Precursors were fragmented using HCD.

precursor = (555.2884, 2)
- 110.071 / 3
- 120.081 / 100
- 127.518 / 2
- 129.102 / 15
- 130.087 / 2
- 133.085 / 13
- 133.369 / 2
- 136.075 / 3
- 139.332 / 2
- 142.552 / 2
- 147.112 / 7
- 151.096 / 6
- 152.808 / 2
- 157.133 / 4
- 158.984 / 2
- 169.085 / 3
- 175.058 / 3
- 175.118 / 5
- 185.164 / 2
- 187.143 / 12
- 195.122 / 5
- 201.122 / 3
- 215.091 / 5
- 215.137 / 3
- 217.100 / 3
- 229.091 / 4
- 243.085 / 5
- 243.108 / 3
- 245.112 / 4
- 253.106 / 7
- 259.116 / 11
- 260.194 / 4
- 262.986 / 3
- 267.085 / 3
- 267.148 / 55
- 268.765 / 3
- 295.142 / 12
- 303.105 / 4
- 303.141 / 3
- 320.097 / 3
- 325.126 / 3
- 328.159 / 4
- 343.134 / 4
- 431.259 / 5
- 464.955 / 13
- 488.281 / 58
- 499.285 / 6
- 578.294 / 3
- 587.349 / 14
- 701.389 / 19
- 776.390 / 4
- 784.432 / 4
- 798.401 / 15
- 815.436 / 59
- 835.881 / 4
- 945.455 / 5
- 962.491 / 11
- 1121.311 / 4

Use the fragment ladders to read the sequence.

Precursor at m/z 555.2884 and 2+, hence neutral mass 1108.562 Da.

y series from the C-terminal end, starting value H2O + H+ (19.018):
y1 147.112: +128.094 = K
y2 260.194: +113.082 = L/I
y4 431.259: +171.065 = a gap consistent with G + N
y5 488.281: +57.022 = G
y6 587.349: +99.068 = V
y7 701.389: +114.040 = N
y8 815.436: +114.047 = N
y9 962.491: +147.055 = F
Delta mass, final y ion to intact peptide (MH+): 147.08 = F

Together the steps give FFNNVG[171.065]LK, with each open stretch written as its mass. L is written for L/I.

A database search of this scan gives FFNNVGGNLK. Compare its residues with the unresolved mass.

The gap of 171.065 is GN, calculated 171.064.
The whole peptide comes to 1108.567 Da, against 1108.562 measured.

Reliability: very strong, 99%
Annotation: Imm-F (120.08), y1-H2O (129.10), y1-NH3 (130.09), y1 (147.11), internal-NN (229.09), y2 (260.19), a2 (267.15), b2 (295.14), internal-NNV (328.16), y4 (431.26), y5 (488.28), y6 (587.35), y7 (701.39), y8-NH3 (798.40), y8 (815.44), b9-H2O (945.46), y9 (962.49)